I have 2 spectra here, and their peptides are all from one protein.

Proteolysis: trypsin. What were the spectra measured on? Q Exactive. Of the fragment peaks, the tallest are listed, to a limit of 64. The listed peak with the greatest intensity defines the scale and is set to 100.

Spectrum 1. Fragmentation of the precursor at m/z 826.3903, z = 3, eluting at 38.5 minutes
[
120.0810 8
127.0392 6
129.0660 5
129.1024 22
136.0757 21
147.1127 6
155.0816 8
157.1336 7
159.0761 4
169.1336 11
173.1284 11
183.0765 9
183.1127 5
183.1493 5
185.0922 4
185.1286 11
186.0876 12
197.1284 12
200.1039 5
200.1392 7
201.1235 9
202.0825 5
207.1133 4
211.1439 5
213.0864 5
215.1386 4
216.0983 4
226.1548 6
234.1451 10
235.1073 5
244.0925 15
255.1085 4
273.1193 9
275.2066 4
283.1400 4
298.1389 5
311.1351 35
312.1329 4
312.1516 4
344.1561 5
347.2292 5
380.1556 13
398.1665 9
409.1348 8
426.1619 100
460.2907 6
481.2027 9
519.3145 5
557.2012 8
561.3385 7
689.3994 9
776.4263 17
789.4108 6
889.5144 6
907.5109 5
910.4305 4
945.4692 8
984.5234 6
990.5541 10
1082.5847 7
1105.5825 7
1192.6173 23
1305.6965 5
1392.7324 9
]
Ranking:
1. [Gln->pyro-Glu]-QAQDMASNAGQSISDTLSGATGQKK [confident, 99%]
Peaks accounted for: 426.1619 is b4; 311.1351 is b3; 1192.6173 is y12; 129.1024 is y1-H2O; 776.4263 is y8; 244.0925 is int. QD; 186.0876 is int. NA; 197.1284 is int. TL-H2O; 173.1284 is int. SI-CO; 990.5541 is y10; 201.1235 is int. SI; 689.3994 is y7; 1392.7324 is y14; 183.0765 is b2; 398.1665 is a4; 273.1193 is int. ASN; 409.1348 is b4-NH3; 155.0816 is a2; 557.2012 is b5; 561.3385 is y5; 1105.5825 is y11; 460.2907 is y4; 889.5144 is y9; 147.1127 is y1; 789.4108 is y16++; 1305.6965 is y13; 183.1127 is int. SI-H2O; 202.0825 is int. SN; 129.0660 is int. AG; 344.1561 is int. ASNA; 200.1039 is int. AQ; 255.1085 is int. ASN-H2O; 215.1386 is int. TL; 216.0983 is int. QS; 275.2066 is y2; 159.0761 is int. AS; 283.1400 is a3

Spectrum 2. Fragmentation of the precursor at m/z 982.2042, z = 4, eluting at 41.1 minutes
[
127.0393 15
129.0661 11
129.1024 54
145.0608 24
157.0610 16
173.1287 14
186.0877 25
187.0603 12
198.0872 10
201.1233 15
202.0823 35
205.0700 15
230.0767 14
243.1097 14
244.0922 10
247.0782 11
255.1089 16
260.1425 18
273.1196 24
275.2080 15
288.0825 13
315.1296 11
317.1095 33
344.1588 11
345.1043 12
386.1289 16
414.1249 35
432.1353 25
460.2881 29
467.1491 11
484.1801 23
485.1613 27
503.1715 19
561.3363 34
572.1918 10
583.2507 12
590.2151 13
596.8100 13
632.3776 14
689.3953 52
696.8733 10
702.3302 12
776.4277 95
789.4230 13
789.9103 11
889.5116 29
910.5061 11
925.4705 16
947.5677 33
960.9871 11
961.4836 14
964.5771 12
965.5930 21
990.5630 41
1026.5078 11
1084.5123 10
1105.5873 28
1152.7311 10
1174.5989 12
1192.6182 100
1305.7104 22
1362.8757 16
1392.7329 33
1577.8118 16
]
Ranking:
1. SGGDDASNQGQGVMKQAQDMASNAGQSISDTLSGATGQKK [confident, 99%]
Peaks accounted for: 1192.6182 is y12; 776.4277 is y8; 129.1024 is y1-H2O; 689.3953 is y7; 990.5630 is y10; 202.0823 is b3; 414.1249 is b5-H2O; 561.3363 is y5; 1392.7329 is y14; 317.1095 is b4; 889.5116 is y9; 460.2881 is y4; 1105.5873 is y11; 485.1613 is b6-H2O; 186.0877 is int. QG; 432.1353 is b5; 145.0608 is b2; 273.1196 is int. ASN; 1305.7104 is y13; 503.1715 is b6; 260.1425 is int. MK; 1577.8118 is y16; 255.1089 is int. ASN-H2O; 925.4705 is y19++; 275.2080 is y2; 201.1233 is int. SI; 243.1097 is int. NQ; 961.4836 is y20++ isotope; 230.0767 is int. GGD; 173.1287 is int. SI-CO; 632.3776 is y6; 288.0825 is int. GDD; 596.8100 is y12++; 1174.5989 is y12-H2O; 345.1043 is int. GGDD; 315.1296 is int. AQD; 960.9871 is y20++; 344.1588 is int. ASNA; 1026.5078 is y21++; 129.0661 is int. AG; 572.1918 is b7-H2O; 696.8733 is y14++; 244.0922 is int. QD

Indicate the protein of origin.
Chaperone/heat shock protein-like protein Hsp12 (AA0117_g7995, A0A177DZ48, Alternaria alternata).

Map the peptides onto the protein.
SGGDDASNQGQGVMKQAQDMASNAGQSISDTLSGATGQKK (62-101), QAQDMASNAGQSISDTLSGATGQKK (77-101).

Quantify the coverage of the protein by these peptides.
Out of 101 residues, 40; that is 40%.